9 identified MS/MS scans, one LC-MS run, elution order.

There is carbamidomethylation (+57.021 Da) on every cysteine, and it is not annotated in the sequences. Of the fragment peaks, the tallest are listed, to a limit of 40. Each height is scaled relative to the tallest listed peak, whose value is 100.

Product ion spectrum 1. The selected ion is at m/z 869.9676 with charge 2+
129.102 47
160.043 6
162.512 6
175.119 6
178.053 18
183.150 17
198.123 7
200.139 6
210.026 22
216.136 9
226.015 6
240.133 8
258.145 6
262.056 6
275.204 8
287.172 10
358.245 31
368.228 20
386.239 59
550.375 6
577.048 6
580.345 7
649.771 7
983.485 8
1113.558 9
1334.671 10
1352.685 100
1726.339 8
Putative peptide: KSAVPAATMATEFSAKK selected as M+1
Estimated confidence: 90%
Identified fragments: 1352.685 y13, 386.239 b4, 129.102 y1-H2O, 358.245 a4, 368.228 b4-H2O, 1334.671 y13-H2O, 287.172 b3, 216.136 b2, 1113.558 y10, 240.133 int. PAA, 275.204 y2, 198.123 b2-H2O, 580.345 y5, 258.145 int. SAV, 200.139 int. AK

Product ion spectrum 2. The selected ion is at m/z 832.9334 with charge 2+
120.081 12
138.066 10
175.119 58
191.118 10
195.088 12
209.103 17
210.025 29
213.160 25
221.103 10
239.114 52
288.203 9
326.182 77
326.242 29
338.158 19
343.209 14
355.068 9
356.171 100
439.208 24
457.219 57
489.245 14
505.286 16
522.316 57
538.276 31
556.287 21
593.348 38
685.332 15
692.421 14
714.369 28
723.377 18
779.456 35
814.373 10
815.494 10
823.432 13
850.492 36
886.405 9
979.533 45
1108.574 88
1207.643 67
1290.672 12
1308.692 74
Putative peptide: FAHTVEEASVAPHLR selected as M+1
Estimated confidence: 99%
Identified fragments: 356.171 b3, 1108.574 y10, 1308.692 y12, 1207.643 y11, 175.119 y1, 522.316 y4, 457.219 b4, 239.114 int. HT, 979.533 y9, 593.348 y5, 850.492 y8, 779.456 y7, 538.276 b5-H2O, 714.369 y13-H2O++, 439.208 b4-H2O, 556.287 b5, 338.158 b3-H2O, 723.377 y13++, 209.103 int. AH, 505.286 y4-NH3, 685.332 b6, 692.421 y6, 823.432 precursor-H2O++, 1290.672 y12-H2O, 120.081 imm(F), 814.373 b7, 221.103 int. HT-H2O, 191.118 a2, 288.203 y2

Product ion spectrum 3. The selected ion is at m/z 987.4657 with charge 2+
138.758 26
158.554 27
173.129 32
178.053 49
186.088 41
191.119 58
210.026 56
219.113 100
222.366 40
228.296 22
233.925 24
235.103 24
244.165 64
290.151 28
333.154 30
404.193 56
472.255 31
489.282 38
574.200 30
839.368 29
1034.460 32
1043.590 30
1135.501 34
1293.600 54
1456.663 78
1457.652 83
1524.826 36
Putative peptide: AFANIYGTTNGESSSTQPK selected as M+1
Estimated confidence: 90%
Identified fragments: 219.113 b2, 1456.663 y14, 244.165 y2, 191.119 a2, 404.193 b4, 1293.600 y13, 186.088 int. AN, 1135.501 y11, 1034.460 y10, 333.154 int. FAN, 290.151 b3

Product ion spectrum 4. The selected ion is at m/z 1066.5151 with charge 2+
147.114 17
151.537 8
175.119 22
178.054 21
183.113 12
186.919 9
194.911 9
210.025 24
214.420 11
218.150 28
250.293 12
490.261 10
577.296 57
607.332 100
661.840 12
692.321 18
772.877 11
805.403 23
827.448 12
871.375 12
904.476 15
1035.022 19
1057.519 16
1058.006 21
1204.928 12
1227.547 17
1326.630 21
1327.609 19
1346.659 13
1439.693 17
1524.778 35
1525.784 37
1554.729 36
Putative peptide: NPCVRDEAGEVVLDSSGQAK selected as M+1
Estimated confidence: 90%
Identified fragments: 577.296 y6, 1554.729 b14, 218.150 y2, 805.403 y8, 1326.630 b12, 692.321 y7, 1227.547 b11, 147.114 y1, 1439.693 b13, 904.476 y9, 871.375 b7, 490.261 y5

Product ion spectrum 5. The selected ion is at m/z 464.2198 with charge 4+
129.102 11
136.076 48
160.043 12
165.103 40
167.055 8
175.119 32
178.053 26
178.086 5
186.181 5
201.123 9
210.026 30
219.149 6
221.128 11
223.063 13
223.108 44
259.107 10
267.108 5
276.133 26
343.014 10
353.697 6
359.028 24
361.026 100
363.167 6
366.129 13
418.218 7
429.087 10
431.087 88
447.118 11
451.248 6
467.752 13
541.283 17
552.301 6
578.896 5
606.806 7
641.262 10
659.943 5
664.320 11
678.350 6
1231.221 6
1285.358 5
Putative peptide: FQSYDMFVEHTHRR selected as M+1
Estimated confidence: 99%
Identified fragments: 136.076 imm(Y), 175.119 y1, 276.133 b2, 541.283 y8++, 366.129 int. SYD, 467.752 y7++, 664.320 y10++, 641.262 b5, 259.107 b2-NH3, 606.806 y9++, 418.218 y6++, 451.248 y3-NH3, 552.301 y4-NH3, 353.697 y5++, 363.167 b3

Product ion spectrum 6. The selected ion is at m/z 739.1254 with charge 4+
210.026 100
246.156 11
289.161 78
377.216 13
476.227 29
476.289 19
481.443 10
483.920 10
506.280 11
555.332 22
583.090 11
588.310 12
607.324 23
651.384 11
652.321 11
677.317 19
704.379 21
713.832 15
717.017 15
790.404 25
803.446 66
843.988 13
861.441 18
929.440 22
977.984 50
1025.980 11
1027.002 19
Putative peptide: TFKVMPVPPPPPATTASEQRDDLADNR selected as M+3
Estimated confidence: 90%
Identified fragments: 289.161 y2, 803.446 b7, 607.324 b5, 704.379 b6, 476.289 b4, 377.216 b3, 588.310 y5, 1025.980 y19++, 506.280 int. FKVM

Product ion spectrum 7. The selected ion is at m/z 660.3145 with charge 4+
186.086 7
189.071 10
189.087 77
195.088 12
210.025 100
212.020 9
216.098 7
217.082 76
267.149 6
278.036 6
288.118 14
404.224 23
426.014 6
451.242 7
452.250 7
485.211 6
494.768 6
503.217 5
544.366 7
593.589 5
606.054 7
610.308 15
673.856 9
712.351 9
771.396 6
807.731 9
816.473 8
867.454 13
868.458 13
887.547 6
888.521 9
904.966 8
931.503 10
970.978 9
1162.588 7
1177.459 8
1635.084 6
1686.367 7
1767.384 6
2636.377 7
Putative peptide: SEANTGHMEGYIKTEAERLDATGR selected as M+2
Estimated confidence: 90%
Identified fragments: 189.087 a2, 217.082 b2, 404.224 y4, 288.118 b3, 195.088 int. GH, 673.856 y12++, 1177.459 b11, 904.966 y16++, 186.086 int. AN, 216.098 int. NT, 494.768 y9++, 771.396 y7-NH3, 503.217 b5

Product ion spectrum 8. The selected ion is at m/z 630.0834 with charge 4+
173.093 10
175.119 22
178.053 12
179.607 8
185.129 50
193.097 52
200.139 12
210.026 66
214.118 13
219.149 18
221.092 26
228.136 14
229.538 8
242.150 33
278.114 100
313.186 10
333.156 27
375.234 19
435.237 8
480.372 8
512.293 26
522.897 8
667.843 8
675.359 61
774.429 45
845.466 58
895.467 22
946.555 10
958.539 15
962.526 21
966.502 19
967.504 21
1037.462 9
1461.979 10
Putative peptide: AIGYGMPAARVDGLDALAVYHTVR selected as M+1
Estimated confidence: 90%
Identified fragments: 278.114 int. GYG, 675.359 y5, 845.466 y7, 193.097 int. GY-CO, 185.129 b2, 774.429 y6, 242.150 b3, 512.293 y4, 221.092 int. GY, 175.119 y1, 962.526 y18++, 375.234 y3, 958.539 y8, 179.607 y3-NH3++

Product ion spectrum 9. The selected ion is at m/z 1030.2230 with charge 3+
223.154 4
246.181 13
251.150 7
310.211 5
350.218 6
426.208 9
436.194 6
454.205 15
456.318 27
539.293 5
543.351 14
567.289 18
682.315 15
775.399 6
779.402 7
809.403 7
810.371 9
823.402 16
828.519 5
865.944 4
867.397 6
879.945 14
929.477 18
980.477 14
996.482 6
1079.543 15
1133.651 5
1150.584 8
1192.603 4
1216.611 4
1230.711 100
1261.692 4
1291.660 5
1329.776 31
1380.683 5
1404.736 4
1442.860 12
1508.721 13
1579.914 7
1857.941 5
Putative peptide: GASTHLDQGIVATEQHLVPSAFATLSPIVK selected as M+1
Estimated confidence: 99%
Identified fragments: 1230.711 y12, 1329.776 y13, 456.318 y4, 567.289 b6, 929.477 b18++, 823.402 b16++, 1079.543 b11, 682.315 b7, 454.205 b5, 543.351 y5, 879.945 b17++, 980.477 b10, 246.181 y2, 1508.721 b15, 1442.860 y14, 426.208 a5, 810.371 b8, 1150.584 b12, 1579.914 y15, 251.150 int. HL, 867.397 b9, 350.218 int. HLV, 436.194 b5-H2O, 1380.683 b14, 1857.941 b18, 310.211 int. LVP, 1133.651 y11, 539.293 a6, 828.519 y8, 1216.611 b24++, 223.154 int. HL-CO

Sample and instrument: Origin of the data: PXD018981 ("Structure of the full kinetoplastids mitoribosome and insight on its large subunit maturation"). Species in the dataset: Leishmania tarentolae and Trypanosoma cruzi cruzi. Digest: trypsin. MS instrument: Q Exactive | fragmentation: HCD.